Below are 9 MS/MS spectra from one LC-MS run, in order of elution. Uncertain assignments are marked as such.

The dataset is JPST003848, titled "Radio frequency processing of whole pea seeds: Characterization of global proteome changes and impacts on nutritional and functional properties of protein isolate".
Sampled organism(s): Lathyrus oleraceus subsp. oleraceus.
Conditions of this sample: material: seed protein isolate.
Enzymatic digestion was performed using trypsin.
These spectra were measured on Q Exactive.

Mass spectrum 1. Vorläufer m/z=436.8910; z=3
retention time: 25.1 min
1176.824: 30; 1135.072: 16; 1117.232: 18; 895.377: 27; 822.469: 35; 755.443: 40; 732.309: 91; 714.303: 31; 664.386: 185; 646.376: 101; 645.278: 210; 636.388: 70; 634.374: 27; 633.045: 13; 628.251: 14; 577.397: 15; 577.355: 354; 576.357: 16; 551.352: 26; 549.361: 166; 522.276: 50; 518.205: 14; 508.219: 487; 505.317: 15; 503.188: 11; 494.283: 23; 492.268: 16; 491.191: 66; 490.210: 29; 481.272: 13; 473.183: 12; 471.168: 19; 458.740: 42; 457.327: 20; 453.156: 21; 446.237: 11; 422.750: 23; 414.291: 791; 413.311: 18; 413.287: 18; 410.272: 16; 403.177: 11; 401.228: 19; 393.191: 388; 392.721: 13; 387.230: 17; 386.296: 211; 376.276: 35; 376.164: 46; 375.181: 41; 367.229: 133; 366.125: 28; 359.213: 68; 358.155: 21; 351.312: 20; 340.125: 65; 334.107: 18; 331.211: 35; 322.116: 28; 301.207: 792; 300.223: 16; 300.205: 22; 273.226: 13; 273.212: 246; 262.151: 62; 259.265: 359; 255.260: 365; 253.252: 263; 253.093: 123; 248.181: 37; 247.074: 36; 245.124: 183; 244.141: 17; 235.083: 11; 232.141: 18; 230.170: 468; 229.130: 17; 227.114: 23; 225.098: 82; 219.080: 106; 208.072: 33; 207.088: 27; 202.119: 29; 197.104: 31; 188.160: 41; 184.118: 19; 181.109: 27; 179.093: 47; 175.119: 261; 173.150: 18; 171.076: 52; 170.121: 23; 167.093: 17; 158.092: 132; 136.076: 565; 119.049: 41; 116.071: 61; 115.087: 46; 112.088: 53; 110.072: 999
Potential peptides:
1. (tmt)-ALYSHDMSR (firm)
Formula: C53[13C]4H90N15[15N]O17S
Bonds covered: 8 of 8
Organism: Pisum sativum
Order not shown by the fragments: none
Annotation: [(175.119, "y1+"), (262.151, "y2+"), (393.191, "y3+"), (508.219, "y4+"), (645.278, "y5+"), (732.309, "y6+"), (895.377, "y7+"), (301.207, "b1+"), (414.291, "b2+"), (577.355, "b3+"), (664.386, "b4+"), (401.228, "b5++"), (458.740, "b6++"), (158.092, "y1-NH3+"), (244.141, "y2-H2O+"), (245.124, "y2-NH3+"), (375.181, "y3-H2O+"), (376.164, "y3-NH3+"), (490.210, "y4-H2O+"), (491.191, "y4-NH3+"), (628.251, "y5-NH3+"), (714.303, "y6-H2O+"), (646.376, "b4-H2O+"), (273.212, "a1+"), (386.296, "a2+"), (549.361, "a3+"), (636.388, "a4+"), (197.104, "int(SH-CO)"), (207.088, "int(SH-H2O)"), (219.080, "int(MS)"), (225.098, "int(SH)"), (247.074, "int(DM)"), (253.093, "int(HD)"), (322.116, "int(SHD-H2O)"), (334.107, "int(DMS)"), (340.125, "int(SHD)"), (471.168, "int(SHDM)"), (503.188, "int(YSHD)"), (110.072, "H immonium"), (112.088, "R-NH3 immonium"), (136.076, "Y immonium"), (230.170, "whole tag")]

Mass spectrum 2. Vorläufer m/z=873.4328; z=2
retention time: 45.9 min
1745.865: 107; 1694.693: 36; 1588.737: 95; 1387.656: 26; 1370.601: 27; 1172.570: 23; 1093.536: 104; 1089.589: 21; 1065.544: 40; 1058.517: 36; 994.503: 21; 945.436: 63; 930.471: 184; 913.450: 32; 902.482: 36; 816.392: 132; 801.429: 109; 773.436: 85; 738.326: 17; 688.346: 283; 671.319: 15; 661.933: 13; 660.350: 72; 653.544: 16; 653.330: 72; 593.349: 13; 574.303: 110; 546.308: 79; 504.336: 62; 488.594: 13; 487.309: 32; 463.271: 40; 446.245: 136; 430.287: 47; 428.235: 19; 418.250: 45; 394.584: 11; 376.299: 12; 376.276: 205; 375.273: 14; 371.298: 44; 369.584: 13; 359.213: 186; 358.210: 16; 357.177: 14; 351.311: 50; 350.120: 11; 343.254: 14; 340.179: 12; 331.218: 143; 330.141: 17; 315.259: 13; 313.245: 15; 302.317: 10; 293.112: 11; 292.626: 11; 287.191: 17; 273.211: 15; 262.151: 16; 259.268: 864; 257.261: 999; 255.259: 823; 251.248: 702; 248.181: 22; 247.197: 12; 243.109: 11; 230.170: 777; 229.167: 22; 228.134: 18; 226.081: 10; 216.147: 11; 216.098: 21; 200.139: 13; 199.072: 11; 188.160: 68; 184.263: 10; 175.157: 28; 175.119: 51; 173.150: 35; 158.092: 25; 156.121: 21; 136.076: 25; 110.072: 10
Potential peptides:
1. [+229.1629]-ESQNLEYC[+45.9877]QK[+229.1629] (good)
Organism: Pisum sativum
Annotation: [(376.276, "y1+"), (504.336, "y2+"), (653.330, "y3+"), (816.392, "y4+"), (945.436, "y5+"), (1058.517, "y6+"), (1172.570, "y7+"), (1387.656, "y9+"), (359.213, "b1+"), (446.245, "b2+"), (574.303, "b3+"), (688.346, "b4+"), (801.429, "b5+"), (930.471, "b6+"), (1093.536, "b7+"), (1370.601, "b9+"), (487.309, "y2-NH3+"), (428.235, "b2-H2O+"), (671.319, "b4-NH3+"), (913.450, "b6-NH3+"), (331.218, "a1+"), (418.250, "a2+"), (546.308, "a3+"), (660.350, "a4+"), (773.436, "a5+"), (902.482, "a6+"), (1065.544, "a7+"), (1745.865, "prec+"), (330.141, "int(SQN)"), (357.177, "int(NLE)"), (136.076, "Y immonium"), (230.170, "whole tag")]

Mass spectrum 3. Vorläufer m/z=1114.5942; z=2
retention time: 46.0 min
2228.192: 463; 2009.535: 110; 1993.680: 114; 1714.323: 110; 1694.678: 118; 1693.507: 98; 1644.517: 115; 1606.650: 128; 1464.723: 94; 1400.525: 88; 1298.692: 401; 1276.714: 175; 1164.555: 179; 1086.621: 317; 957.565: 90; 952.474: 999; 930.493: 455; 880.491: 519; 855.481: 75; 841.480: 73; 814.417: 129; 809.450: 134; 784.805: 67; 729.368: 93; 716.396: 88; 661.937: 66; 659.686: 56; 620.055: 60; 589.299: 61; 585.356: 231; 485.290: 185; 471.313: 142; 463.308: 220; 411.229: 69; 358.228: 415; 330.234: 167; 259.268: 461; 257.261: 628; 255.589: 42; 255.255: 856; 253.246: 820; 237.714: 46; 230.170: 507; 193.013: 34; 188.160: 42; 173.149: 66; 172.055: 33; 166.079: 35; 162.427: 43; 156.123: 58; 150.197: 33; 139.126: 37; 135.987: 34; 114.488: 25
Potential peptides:
1. (tmt)-QLNMVDPDEK(tmt)DSK(tmt) plus a sodium ion in place of a proton (+21.982 Da), site not determined (good)
Organism: Pisum sativum
Annotation: [(463.308, "y2+"), (957.565, "y4+"), (1086.621, "y5+"), (1298.692, "y7+"), (358.228, "b1+"), (471.313, "b2+"), (585.356, "b3+"), (716.396, "b4+"), (930.493, "b6+"), (330.234, "a1+"), (2228.192, "prec+"), (230.170, "whole tag")]

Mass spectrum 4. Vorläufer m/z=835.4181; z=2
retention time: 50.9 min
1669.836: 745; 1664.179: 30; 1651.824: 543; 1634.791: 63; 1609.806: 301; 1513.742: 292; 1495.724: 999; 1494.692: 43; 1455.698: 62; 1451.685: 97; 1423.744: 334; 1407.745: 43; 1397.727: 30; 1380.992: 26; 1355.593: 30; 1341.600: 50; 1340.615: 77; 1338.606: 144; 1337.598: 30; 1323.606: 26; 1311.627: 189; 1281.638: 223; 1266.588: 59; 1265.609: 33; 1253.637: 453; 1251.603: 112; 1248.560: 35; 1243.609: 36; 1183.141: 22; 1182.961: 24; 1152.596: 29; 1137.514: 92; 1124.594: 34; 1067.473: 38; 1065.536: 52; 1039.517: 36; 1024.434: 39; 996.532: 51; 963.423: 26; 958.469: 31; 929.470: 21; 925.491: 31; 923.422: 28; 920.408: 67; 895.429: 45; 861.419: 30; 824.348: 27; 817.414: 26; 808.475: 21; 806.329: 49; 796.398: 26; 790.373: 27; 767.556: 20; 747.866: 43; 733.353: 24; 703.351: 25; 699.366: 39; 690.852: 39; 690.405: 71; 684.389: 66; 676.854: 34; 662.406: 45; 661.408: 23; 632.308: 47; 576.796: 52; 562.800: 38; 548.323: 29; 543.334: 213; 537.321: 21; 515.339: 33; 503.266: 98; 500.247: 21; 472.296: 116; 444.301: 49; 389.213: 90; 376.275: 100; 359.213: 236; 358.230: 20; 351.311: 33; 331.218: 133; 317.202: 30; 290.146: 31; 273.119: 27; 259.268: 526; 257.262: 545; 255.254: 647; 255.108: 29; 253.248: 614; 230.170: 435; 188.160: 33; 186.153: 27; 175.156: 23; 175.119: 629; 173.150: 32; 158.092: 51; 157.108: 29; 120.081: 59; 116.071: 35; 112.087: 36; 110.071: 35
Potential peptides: no confident match

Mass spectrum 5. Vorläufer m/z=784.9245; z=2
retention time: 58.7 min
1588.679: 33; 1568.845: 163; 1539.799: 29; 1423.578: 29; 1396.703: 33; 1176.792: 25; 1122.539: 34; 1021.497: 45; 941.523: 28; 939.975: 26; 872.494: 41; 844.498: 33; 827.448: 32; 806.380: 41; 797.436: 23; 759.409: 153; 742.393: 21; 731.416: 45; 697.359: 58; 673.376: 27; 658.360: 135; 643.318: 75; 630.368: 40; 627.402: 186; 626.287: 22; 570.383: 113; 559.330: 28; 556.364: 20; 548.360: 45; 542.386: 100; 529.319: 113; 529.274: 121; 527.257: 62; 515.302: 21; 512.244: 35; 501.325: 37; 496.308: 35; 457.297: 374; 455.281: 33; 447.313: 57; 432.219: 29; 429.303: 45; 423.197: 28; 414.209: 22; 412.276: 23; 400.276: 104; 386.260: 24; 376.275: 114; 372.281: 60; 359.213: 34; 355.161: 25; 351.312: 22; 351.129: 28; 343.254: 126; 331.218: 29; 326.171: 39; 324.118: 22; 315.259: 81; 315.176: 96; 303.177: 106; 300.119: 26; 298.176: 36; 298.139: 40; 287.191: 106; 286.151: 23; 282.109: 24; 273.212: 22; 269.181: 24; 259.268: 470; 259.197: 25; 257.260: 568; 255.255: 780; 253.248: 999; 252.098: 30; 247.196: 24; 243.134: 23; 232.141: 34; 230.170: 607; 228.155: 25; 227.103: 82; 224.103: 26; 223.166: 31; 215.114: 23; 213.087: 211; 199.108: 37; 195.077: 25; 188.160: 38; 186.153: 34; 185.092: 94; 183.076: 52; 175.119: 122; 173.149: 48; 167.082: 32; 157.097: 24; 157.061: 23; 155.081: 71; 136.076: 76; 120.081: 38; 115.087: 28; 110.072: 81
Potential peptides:
1. [+229.1629]-GLEETIC[+45.9877]TAK[+229.1629] (good)
Organism: Pisum sativum
Annotation: [(376.275, "y1+"), (447.313, "y2+"), (548.360, "y3+"), (697.359, "y4+"), (287.191, "b1+"), (400.276, "b2+"), (529.319, "b3+"), (658.360, "b4+"), (759.409, "b5+"), (872.494, "b6+"), (1021.497, "b7+"), (1122.539, "b8+"), (429.303, "y2-H2O+"), (259.197, "a1+"), (372.281, "a2+"), (501.325, "a3+"), (630.368, "a4+"), (731.416, "a5+"), (844.498, "a6+"), (1568.845, "prec+"), (230.170, "whole tag")]

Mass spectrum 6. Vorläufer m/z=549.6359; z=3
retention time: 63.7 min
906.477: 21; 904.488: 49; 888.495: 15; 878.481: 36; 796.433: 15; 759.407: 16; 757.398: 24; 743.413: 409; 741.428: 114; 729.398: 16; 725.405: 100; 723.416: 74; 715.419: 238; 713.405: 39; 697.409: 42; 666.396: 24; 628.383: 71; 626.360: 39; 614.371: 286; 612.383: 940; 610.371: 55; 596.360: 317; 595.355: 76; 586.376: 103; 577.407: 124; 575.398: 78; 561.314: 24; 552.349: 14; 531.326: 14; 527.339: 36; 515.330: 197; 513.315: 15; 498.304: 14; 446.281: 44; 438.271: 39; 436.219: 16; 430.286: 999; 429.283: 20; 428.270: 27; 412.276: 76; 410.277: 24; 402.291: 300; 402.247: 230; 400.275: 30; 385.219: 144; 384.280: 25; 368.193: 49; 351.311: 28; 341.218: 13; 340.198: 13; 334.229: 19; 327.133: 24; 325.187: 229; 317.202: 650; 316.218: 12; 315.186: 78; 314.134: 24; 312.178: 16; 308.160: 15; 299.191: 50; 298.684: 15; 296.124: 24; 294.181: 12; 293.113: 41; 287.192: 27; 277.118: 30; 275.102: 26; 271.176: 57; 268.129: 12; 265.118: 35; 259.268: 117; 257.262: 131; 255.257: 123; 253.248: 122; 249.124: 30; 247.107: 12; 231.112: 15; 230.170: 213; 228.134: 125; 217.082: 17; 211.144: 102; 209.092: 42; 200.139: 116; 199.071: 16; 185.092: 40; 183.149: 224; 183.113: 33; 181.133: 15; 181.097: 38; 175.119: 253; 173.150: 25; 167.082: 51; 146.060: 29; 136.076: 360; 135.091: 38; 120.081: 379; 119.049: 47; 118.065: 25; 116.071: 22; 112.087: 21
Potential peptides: unassigned

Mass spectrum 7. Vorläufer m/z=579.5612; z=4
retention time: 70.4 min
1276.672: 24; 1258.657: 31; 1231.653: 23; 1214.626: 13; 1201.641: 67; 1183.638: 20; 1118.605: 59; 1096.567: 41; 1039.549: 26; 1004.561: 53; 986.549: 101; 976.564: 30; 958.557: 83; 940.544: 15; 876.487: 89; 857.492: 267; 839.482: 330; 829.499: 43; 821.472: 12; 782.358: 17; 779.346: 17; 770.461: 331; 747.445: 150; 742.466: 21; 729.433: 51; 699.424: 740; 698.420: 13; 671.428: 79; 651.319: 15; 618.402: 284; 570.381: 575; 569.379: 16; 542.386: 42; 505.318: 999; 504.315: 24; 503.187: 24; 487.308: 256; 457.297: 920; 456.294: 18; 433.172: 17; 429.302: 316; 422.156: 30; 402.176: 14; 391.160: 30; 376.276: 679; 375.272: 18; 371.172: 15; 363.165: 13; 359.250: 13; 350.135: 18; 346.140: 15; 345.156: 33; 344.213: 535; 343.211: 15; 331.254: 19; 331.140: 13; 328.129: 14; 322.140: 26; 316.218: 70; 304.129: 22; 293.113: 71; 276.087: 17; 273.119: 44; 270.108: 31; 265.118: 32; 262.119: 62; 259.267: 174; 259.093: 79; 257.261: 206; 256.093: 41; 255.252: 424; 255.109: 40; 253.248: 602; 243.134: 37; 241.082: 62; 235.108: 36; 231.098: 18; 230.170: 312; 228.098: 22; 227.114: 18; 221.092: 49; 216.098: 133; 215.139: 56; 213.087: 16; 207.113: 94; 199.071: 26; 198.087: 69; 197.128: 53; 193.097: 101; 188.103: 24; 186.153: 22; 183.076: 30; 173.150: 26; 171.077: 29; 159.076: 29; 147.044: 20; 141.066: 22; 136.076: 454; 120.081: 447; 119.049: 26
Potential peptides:
1. (tmt)-NILEASFNTGYEEIEK(tmt) (fair)
Annotation: [(376.276, "y1+"), (505.318, "y2+"), (618.402, "y3+"), (747.445, "y4+"), (876.487, "y5+"), (1039.549, "y6+"), (1096.567, "y7+"), (344.213, "b1+"), (457.297, "b2+"), (570.381, "b3+"), (699.424, "b4+"), (770.461, "b5+"), (857.492, "b6+"), (1004.561, "b7+"), (1118.605, "b8+"), (1276.672, "b10+"), (359.250, "y1-NH3+"), (487.308, "y2-H2O+"), (729.433, "y4-H2O+"), (839.482, "b6-H2O+"), (986.549, "b7-H2O+"), (1201.641, "b9-H2O+"), (1258.657, "b10-H2O+"), (316.218, "a1+"), (429.302, "a2+"), (542.386, "a3+"), (671.428, "a4+"), (742.466, "a5+"), (829.499, "a6+"), (976.564, "a7+"), (141.066, "int(AS-H2O)"), (159.076, "int(AS)"), (188.103, "int(NT-CO)"), (193.097, "int(GY-CO)"), (198.087, "int(NT-H2O)"), (207.113, "int(SF-CO)"), (215.139, "int(LE-CO)"), (216.098, "int(NT)"), (221.092, "int(GY)"), (231.098, "int(EE-CO)"), (235.108, "int(SF)"), (241.082, "int(EE-H2O)"), (243.134, "int(LE)"), (255.109, "int(NTG-H2O)"), (259.093, "int(EE)"), (262.119, "int(FN)"), (265.118, "int(YE-CO)"), (273.119, "int(NTG)"), (293.113, "int(YE)"), (304.129, "int(TGY-H2O)"), (322.140, "int(TGY)"), (345.156, "int(FNT-H2O)"), (350.135, "int(GYE)"), (363.165, "int(FNT)"), (422.156, "int(YEE)"), (120.081, "F immonium"), (136.076, "Y immonium"), (230.170, "whole tag")]

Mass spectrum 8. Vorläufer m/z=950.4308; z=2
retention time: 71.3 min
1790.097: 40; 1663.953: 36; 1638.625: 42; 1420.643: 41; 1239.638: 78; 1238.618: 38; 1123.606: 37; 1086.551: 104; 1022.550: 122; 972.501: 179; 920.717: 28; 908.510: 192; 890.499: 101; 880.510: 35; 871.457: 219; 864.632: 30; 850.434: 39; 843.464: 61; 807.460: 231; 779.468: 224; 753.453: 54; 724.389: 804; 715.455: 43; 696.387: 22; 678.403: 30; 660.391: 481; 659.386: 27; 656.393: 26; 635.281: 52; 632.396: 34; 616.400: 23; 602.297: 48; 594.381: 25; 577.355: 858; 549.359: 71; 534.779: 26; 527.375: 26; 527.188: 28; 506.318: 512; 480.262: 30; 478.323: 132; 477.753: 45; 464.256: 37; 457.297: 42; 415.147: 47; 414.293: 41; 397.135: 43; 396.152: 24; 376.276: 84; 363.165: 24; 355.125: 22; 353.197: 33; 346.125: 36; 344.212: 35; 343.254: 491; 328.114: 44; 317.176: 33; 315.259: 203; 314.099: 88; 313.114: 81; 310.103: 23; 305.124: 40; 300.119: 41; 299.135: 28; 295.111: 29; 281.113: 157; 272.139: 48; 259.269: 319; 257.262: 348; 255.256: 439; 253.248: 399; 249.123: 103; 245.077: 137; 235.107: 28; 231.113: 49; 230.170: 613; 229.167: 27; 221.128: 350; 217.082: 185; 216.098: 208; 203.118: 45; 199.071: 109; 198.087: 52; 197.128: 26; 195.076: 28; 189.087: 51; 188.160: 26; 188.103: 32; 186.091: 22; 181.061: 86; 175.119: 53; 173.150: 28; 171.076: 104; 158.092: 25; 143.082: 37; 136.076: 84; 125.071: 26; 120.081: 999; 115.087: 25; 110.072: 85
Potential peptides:
1. (tmt)-IYAM(ox)FTNTDESTFD (firm)
Formula: C81[13C]4H123N16[15N]O30S
Bonds covered: 8 of 13
Organism: Pisum sativum
Order not shown by the fragments: T8-T12, F13-D14
Annotation: [(281.113, "y2+"), (343.254, "b1+"), (506.318, "b2+"), (577.355, "b3+"), (724.389, "b4+"), (871.457, "b5+"), (972.501, "b6+"), (1086.551, "b7+"), (660.391, "b4-CH4SO+"), (807.460, "b5-CH4SO+"), (908.510, "b6-CH4SO+"), (1022.550, "b7-CH4SO+"), (1238.618, "b9-CH4SO+"), (315.259, "a1+"), (478.323, "a2+"), (549.359, "a3+"), (843.464, "a5+"), (328.114, "int(TDE-H2O)"), (346.125, "int(TDE)"), (363.165, "int(FTN)"), (120.081, "F immonium"), (136.076, "Y immonium"), (230.170, "whole tag")]

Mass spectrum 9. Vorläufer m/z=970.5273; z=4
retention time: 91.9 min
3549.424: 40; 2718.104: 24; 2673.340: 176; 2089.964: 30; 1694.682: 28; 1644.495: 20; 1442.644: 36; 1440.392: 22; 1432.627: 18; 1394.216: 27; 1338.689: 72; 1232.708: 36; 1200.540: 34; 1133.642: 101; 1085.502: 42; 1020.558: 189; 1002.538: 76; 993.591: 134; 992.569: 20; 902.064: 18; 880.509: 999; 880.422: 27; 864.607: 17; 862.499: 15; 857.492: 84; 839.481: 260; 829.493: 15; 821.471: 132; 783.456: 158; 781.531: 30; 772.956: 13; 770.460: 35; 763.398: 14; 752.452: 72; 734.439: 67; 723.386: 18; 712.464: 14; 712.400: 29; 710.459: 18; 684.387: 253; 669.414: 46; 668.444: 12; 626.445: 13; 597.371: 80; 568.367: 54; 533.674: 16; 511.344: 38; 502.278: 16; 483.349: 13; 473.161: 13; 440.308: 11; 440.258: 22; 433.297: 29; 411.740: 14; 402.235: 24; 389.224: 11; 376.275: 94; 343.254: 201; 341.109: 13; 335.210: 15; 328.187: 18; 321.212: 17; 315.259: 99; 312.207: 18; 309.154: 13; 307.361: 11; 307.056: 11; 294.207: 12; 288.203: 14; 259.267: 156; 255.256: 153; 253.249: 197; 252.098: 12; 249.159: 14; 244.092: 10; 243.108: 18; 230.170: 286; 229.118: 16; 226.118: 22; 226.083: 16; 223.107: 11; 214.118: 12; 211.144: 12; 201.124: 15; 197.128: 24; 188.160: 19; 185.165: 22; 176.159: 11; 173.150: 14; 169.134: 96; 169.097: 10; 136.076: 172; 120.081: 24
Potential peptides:
1. (tmt)-LPAGTTSYLVNQDDEEDLRLVDLVIPVN(-nh3)GPGK(tmt) (fair)
Annotation: [(376.275, "y1+"), (433.297, "y2+"), (684.387, "y5+"), (783.456, "y6+"), (880.509, "y7+"), (993.591, "y8+"), (343.254, "b1+"), (440.308, "b2+"), (511.344, "b3+"), (568.367, "b4+"), (669.414, "b5+"), (770.460, "b6+"), (857.492, "b7+"), (1020.558, "b8+"), (1133.642, "b9+"), (1232.708, "b10+"), (1394.216, "b23++"), (752.452, "b6-H2O+"), (839.481, "b7-H2O+"), (1002.538, "b8-H2O+"), (315.259, "a1+"), (483.349, "a3+"), (829.493, "a7+"), (169.097, "int(PA)"), (169.134, "int(PV-CO)"), (197.128, "int(PV)"), (201.124, "int(DL-CO)"), (211.144, "int(IP)"), (214.118, "int(VN)"), (226.118, "int(PAG)"), (229.118, "int(DL)"), (243.108, "int(NQ)"), (244.092, "int(QD)"), (252.098, "int(N(-nh3)GP)"), (328.187, "int(LVD)"), (473.161, "int(NQDD)"), (136.076, "Y immonium"), (230.170, "whole tag")]